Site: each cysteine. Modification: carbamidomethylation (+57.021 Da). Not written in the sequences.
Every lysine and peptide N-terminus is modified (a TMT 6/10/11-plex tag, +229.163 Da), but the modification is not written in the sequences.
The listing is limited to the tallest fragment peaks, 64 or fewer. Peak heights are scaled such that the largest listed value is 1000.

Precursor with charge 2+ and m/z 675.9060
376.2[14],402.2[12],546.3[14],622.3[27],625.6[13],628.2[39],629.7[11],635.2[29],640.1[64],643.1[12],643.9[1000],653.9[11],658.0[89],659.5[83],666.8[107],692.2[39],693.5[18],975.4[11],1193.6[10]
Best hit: no peptide assigned
Precursor neutral mass: 1349.797 Da

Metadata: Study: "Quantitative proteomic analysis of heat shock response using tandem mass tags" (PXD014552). Source organism: Saccharomyces cerevisiae. Recorded for this sample: run type: fraction series; method: TMT 2-plex, multinotch SPS-MS3, Orbitrap Fusion; fraction: fraction 4. Fragment tolerance: 0.5 m/z.